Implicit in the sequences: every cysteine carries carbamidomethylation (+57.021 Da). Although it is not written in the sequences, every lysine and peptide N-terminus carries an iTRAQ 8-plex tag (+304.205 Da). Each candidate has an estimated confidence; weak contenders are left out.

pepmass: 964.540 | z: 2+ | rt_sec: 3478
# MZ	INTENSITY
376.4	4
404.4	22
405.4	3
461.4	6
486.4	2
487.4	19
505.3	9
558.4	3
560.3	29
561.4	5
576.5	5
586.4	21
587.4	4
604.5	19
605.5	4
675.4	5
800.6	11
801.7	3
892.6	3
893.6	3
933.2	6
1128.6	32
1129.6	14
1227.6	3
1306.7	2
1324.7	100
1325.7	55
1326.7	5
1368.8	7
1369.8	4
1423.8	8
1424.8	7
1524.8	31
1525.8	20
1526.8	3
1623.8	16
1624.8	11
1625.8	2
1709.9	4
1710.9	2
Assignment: VTVPVPAGVEDGQTVR
Conf.: good, 90%
Other contenders: none
Molecular formula: C77[13C]7H142N23[15N]O27; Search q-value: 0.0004
What each peak is: 376.4 = a(1), 404.4 = b(1), 405.4 = b(1)+i, 486.4 = y(4)-NH3, 487.4 = b(2)-H2O, 505.3 = b(2), 560.3 = y(5), 561.4 = y(5)+i, 576.5 = a(3), 586.4 = b(3)-H2O, 604.5 = b(3), 605.5 = b(3)+i, 675.4 = y(6), 800.6 = b(5), 801.7 = b(5)+i, 1128.6 = y(11), 1129.6 = y(11)+i, 1227.6 = y(12), 1306.7 = y(13)-H2O, 1324.7 = y(13), 1325.7 = y(13)+i, 1368.8 = b(11), 1369.8 = b(11)+i, 1423.8 = y(14), 1424.8 = y(14)+i, 1524.8 = y(15), 1525.8 = y(15)+i

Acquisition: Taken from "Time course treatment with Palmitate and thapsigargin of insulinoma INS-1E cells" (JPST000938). Organism(s): Rattus rattus. Experimental condition: material: INS-1E insulinoma cells; strain: INS-1E. The protein sample was treated with trypsin for digestion. Instrument and fragmentation method: LTQ Orbitrap Velos, CID. Low-resolution MS/MS; allow 0.5 m/z on fragment masses.